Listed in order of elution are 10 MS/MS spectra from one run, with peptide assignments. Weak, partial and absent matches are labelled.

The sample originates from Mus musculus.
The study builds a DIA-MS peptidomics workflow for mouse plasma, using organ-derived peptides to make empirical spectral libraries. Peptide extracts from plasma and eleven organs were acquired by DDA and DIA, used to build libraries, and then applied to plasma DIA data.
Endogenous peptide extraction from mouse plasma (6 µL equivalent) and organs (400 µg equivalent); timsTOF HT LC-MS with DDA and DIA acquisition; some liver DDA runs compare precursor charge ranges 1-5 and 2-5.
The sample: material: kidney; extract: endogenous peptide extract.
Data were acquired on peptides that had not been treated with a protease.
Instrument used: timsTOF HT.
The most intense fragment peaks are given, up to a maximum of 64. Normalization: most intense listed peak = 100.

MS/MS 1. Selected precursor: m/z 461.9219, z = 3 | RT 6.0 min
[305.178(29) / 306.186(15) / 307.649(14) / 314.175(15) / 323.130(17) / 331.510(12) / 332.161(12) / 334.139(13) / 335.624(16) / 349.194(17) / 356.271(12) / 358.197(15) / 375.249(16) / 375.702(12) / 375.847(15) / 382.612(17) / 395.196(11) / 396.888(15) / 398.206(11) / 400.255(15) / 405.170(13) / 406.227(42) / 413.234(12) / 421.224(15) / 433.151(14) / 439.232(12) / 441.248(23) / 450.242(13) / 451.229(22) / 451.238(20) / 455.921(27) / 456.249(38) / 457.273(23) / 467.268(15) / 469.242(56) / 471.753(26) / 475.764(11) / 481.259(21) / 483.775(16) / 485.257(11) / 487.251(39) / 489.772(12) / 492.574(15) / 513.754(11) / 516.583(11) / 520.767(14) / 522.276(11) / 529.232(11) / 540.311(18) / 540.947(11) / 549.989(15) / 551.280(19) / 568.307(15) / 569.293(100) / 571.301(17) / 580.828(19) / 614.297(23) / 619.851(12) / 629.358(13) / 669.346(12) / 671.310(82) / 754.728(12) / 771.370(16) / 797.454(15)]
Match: EGTKAVTKYTSAK [0.90]
Formula: C60H102N16O21; Calculated monoisotopic mass: 1382.7405 Da; Neutral mass: 1382.744 Da; Order not shown by the fragments: E1-A5, V6-T7, S11-K13
Peak labels: [(305.178, "y3"), (349.194, "y6++"), (398.206, "b4-H2O"), (400.255, "int TKAV"), (406.227, "y4"), (455.921, "precursor-H2O+++"), (456.249, "precursor-NH3+++"), (469.242, "b5-H2O"), (475.764, "y9-H2O++"), (481.259, "b9-NH3++"), (487.251, "b5"), (489.772, "b9++"), (540.311, "y10-NH3++"), (551.280, "y5-H2O"), (568.307, "b6-H2O"), (569.293, "y5"), (669.346, "b7-H2O"), (797.454, "b8-H2O")]

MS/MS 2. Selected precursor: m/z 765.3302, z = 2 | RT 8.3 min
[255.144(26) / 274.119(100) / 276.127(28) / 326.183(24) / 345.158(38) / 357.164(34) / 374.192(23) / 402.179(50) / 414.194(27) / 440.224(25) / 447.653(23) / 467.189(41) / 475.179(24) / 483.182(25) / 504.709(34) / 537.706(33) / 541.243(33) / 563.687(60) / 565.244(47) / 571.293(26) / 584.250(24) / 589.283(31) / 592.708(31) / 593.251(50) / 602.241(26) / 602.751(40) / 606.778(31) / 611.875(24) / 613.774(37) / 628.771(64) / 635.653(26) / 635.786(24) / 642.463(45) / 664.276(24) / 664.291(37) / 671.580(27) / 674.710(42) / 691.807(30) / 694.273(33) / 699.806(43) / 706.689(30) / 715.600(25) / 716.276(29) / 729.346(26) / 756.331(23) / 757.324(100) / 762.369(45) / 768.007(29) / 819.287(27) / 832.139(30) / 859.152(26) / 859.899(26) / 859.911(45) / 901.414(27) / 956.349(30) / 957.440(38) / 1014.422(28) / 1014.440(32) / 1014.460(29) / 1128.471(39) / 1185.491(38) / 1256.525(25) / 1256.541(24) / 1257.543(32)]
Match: MAAAGGGGGGGRYYGGGN [0.90]
Formula: C62H92N22O22S; Calculated monoisotopic mass: 1528.6477 Da; Source protein: Heterogeneous nuclear ribonucleoprotein L (Hnrnpl, Q8R081); Protein's organism: Mus musculus; Neutral mass: 1528.646 Da; Order not shown by the fragments: G8-Y13, G15-N18
Peak labels: [(274.119, "b3"), (345.158, "b4"), (402.179, "b5"), (467.189, "y5"), (593.251, "y14++"), (613.774, "b14++"), (628.771, "y15++"), (664.291, "y16++"), (699.806, "y17++"), (756.331, "precursor-H2O++"), (1014.440, "y11"), (1128.471, "y13"), (1185.491, "y14"), (1256.541, "y15"), (1257.543, "y15 isotope")]

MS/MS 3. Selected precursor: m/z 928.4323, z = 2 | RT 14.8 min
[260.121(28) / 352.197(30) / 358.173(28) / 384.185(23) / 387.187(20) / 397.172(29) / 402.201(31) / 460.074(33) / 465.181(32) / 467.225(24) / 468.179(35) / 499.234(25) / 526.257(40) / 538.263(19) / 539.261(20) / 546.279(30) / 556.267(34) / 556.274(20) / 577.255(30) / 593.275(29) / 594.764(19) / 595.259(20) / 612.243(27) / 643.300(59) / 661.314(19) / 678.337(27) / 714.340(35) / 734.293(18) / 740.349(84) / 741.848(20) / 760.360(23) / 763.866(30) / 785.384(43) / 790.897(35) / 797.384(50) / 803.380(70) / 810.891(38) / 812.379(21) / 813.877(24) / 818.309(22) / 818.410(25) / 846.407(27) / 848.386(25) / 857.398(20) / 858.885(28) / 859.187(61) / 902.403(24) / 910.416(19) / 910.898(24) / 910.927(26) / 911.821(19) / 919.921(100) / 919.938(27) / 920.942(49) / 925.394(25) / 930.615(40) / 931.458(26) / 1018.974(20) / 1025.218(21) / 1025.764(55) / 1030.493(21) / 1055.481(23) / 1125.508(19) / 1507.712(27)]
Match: AASTAATSAAQNAFKGNQM(+15.99) [0.99]
Formula: C75H122N24O29S; Calculated monoisotopic mass: 1854.8530 Da; Source protein: Secretory carrier-associated membrane protein 1 (Scamp1, Q8K021); Protein's organism: Mus musculus; Neutral mass: 1854.850 Da; Order not shown by the fragments: T4-A5, A6-S8, N12-A13, G16-M19
Peak labels: [(358.173, "int SAAQ"), (384.185, "b5-H2O"), (402.201, "b5"), (465.181, "y4"), (556.274, "b7-H2O"), (593.275, "y5"), (643.300, "b8-H2O"), (661.314, "b8"), (714.340, "b9-H2O"), (740.349, "y6"), (785.384, "b10-H2O"), (803.380, "b10"), (813.877, "y16++"), (848.386, "y17-H2O++"), (857.398, "y17++"), (919.921, "precursor-NH3++"), (931.458, "b11"), (1507.712, "y15-H2O")]

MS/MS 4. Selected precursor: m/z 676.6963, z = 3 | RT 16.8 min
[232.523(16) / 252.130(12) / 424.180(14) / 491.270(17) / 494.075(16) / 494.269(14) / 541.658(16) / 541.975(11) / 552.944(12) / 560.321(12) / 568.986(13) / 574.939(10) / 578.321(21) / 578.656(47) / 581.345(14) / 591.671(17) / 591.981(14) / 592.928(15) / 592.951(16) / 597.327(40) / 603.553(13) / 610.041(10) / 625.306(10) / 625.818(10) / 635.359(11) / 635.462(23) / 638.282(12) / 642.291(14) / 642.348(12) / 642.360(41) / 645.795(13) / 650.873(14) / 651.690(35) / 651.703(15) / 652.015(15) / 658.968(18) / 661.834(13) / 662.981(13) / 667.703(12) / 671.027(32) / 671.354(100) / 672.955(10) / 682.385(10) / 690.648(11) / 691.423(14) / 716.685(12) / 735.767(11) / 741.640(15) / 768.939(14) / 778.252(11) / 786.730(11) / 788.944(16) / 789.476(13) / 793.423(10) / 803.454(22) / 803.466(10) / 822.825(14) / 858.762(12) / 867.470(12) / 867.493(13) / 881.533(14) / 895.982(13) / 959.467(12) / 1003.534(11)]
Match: SINQGLDRLRKVSHQGYG [0.60]
Neutral mass: 2027.067 Da
Peak labels: [(424.180, "y4"), (642.348, "y11-NH3++"), (650.873, "y11++"), (671.027, "precursor-NH3+++"), (682.385, "b12-NH3++"), (793.423, "y14++")]

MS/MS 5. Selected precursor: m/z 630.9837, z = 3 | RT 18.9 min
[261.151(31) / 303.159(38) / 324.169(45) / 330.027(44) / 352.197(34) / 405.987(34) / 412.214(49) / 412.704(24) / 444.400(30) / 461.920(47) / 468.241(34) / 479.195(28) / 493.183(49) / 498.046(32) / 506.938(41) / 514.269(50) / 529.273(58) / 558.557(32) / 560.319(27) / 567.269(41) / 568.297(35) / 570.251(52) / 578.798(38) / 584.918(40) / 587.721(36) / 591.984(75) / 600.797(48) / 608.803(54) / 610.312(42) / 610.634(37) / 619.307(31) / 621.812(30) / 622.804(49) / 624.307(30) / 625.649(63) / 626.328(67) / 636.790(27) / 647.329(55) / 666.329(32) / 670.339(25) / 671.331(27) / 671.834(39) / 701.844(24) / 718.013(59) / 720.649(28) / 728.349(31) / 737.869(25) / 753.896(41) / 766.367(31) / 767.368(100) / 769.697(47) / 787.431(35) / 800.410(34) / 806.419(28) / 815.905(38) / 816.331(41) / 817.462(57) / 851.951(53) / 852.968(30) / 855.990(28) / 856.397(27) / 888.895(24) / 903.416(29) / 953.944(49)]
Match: (+42.01)-THFNKGPSYGLSAEVKN [0.90]
Formula: C84H127N23O27; Calculated monoisotopic mass: 1889.9272 Da; Source protein: Calponin-3 (Cnn3, Q9DAW9); Protein's organism: Mus musculus; Neutral mass: 1889.929 Da; Order not shown by the fragments: T1-K5, G6-P7, S8-L11, K16-N17
Peak labels: [(261.151, "y2"), (324.169, "y6++"), (412.704, "b7++"), (622.804, "b11++"), (647.329, "y6"), (666.329, "b12++"), (670.339, "b5"), (701.844, "b13++"), (766.367, "b14++"), (800.410, "y8-NH3"), (815.905, "b15++")]

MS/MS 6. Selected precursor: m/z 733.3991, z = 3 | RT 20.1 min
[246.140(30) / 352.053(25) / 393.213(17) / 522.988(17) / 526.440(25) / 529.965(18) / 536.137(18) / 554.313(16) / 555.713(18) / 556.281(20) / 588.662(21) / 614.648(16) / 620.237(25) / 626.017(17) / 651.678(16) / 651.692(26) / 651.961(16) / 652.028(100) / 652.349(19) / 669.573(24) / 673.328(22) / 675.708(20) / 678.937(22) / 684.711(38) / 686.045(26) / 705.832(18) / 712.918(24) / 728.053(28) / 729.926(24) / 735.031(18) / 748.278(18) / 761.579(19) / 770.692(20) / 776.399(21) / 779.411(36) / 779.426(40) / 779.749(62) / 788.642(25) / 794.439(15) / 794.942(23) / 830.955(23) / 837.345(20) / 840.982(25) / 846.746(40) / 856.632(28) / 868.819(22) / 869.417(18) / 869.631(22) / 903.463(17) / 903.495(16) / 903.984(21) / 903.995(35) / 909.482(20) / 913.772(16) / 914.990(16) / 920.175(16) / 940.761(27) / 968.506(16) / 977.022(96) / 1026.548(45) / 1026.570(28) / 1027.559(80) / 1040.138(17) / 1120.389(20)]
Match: AKGDPKKPKGKMSAYAFFVQ [0.90]
Formula: C102H160N26O26S; Calculated monoisotopic mass: 2197.1718 Da; Source protein: High mobility group protein B3 (Hmgb3, O54879); Protein's organism: Mus musculus; Neutral mass: 2197.175 Da; Order not shown by the fragments: A1-A14, A16-F17
Peak labels: [(246.140, "y2"), (393.213, "y3"), (712.918, "b14++"), (794.439, "b15++"), (794.942, "b15++ isotope"), (903.495, "b17++"), (968.506, "b18-NH3++"), (977.022, "b18++"), (1026.548, "b19++")]

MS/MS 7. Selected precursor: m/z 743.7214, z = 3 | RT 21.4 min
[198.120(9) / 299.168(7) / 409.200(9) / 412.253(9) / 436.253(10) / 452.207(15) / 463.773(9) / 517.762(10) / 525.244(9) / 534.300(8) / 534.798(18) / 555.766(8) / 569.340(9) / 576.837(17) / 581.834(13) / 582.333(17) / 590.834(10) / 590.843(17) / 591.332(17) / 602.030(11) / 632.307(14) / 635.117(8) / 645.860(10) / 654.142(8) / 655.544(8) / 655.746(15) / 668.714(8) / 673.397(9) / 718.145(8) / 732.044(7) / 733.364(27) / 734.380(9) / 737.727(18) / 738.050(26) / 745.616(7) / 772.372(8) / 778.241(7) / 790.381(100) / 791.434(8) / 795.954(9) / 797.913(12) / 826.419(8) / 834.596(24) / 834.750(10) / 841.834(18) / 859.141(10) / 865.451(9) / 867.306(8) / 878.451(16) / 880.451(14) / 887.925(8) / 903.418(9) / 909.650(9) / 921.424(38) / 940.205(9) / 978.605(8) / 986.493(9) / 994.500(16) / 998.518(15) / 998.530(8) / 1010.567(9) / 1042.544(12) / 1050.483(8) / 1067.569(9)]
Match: QLQEGKNVIGLQMGTNRGASQ [0.90]
Formula: C91H157N31O32S; Calculated monoisotopic mass: 2228.1332 Da; Source protein: Transgelin-2 (Tagln2, Q9WVA4); Protein's organism: Mus musculus; Neutral mass: 2228.142 Da; Order not shown by the fragments: Q1-L2, Q3-I9, N16-A19, S20-Q21
Peak labels: [(412.253, "int IGLQ"), (452.207, "y9-H2O++"), (525.244, "y10++"), (534.300, "b10++"), (581.834, "b11-H2O++"), (582.333, "b11-NH3++"), (590.834, "b11++"), (632.307, "y6"), (645.860, "b12-H2O++"), (733.364, "y7"), (737.727, "precursor-H2O+++"), (738.050, "precursor-NH3+++"), (772.372, "y8-H2O"), (790.381, "y8"), (880.451, "b8-NH3"), (903.418, "y9-H2O"), (921.424, "y9"), (994.500, "y19++"), (998.518, "b19++"), (1010.567, "b9"), (1042.544, "y20-NH3++"), (1067.569, "b10")]

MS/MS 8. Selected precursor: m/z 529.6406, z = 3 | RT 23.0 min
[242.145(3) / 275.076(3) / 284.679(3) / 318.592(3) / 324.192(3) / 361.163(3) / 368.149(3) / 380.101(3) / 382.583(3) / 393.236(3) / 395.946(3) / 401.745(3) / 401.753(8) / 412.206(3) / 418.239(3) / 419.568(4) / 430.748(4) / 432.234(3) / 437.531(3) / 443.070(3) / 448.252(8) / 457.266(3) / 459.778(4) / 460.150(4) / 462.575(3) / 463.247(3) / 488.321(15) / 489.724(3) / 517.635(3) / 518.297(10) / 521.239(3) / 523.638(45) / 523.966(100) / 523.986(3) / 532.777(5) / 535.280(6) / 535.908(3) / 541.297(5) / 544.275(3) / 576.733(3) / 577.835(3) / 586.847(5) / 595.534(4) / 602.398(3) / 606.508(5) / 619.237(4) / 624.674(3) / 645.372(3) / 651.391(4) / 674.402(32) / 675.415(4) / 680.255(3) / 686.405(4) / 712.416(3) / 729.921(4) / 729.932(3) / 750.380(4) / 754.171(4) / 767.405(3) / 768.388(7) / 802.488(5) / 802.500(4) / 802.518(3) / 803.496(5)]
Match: QSAKEQIKWSLLR [0.99]
Formula: C71H119N21O20; Calculated monoisotopic mass: 1585.8940 Da; Source protein: Coatomer subunit zeta-1 (Copz1, P61924); Protein's organism: Mus musculus; Neutral mass: 1585.900 Da; Order not shown by the fragments: A3-K4, Q6-I7, S10-R13
Peak labels: [(393.236, "y6-NH3++"), (401.753, "y6++"), (448.252, "b8-H2O++"), (457.266, "b8++"), (488.321, "y4"), (523.638, "precursor-H2O+++"), (523.966, "precursor-NH3+++"), (541.297, "b9-H2O++"), (544.275, "b5"), (577.835, "y9-H2O++"), (586.847, "y9++"), (674.402, "y5"), (686.405, "y11++"), (729.921, "y12++"), (767.405, "b7-H2O"), (768.388, "b7-NH3"), (802.488, "y6"), (803.496, "y6 isotope")]

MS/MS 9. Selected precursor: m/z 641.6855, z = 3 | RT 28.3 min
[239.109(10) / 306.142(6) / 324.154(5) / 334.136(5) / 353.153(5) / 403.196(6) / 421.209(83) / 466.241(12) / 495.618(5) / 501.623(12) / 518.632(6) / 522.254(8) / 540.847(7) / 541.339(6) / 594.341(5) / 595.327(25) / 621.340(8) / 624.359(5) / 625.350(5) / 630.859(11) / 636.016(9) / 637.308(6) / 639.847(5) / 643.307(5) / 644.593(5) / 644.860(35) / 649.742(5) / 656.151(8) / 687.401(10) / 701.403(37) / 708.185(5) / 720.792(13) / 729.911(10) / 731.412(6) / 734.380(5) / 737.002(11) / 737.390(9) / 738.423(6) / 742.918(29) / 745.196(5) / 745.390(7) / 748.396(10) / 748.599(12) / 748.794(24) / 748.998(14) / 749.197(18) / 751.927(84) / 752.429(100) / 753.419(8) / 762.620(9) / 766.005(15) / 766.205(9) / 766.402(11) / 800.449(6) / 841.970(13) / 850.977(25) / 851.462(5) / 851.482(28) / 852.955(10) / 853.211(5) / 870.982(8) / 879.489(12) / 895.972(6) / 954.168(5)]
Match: THNLKPRDLNVLTPTGF [0.99]
Formula: C86H139N25O25; Calculated monoisotopic mass: 1922.0374 Da; Neutral mass: 1922.035 Da; Order not shown by the fragments: T1-N3, P6-N10
Peak labels: [(306.142, "y3-H2O"), (324.154, "y3"), (353.153, "b3"), (403.196, "y4-H2O"), (421.209, "y4"), (466.241, "b4"), (522.254, "y5"), (594.341, "b5"), (595.327, "b10++"), (636.016, "precursor-NH3+++"), (644.860, "b11++"), (701.403, "b12++"), (742.918, "b13-H2O++"), (751.927, "b13++"), (752.429, "b13++ isotope"), (800.449, "b14++"), (841.970, "b15-H2O++"), (850.977, "b15++"), (851.482, "b15++ isotope"), (870.982, "b16-NH3++"), (879.489, "b16++")]

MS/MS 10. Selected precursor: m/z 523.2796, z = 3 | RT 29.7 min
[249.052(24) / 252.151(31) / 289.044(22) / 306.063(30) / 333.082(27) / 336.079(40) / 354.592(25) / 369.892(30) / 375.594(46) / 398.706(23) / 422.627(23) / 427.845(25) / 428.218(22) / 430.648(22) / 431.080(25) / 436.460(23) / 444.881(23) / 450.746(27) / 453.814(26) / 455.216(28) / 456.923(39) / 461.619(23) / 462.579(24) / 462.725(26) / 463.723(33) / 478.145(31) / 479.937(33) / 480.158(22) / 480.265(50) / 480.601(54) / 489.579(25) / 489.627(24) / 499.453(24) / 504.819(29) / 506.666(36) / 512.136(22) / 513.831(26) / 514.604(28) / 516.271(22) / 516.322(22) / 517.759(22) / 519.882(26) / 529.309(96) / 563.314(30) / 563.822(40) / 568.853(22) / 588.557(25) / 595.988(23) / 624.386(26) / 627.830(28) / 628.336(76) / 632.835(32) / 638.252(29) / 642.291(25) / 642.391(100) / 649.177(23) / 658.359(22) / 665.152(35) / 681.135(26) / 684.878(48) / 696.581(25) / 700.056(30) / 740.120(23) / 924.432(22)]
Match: (+42.01)-SALEKSMHLGRLPS [0.90]
Formula: C67H114N20O21S; Calculated monoisotopic mass: 1566.8188 Da; Source protein: Protein phosphatase methylesterase 1 (Ppme1, Q8BVQ5); Protein's organism: Mus musculus; Neutral mass: 1566.817 Da; Order not shown by the fragments: A2-L3, K5-H8, G10-S14
Peak labels: [(455.216, "b8-NH3++"), (463.723, "b8++"), (480.265, "y13+++"), (480.601, "y13+++ isotope"), (529.309, "y5"), (563.314, "y10++"), (624.386, "y6-H2O"), (627.830, "y11++"), (642.391, "y6")]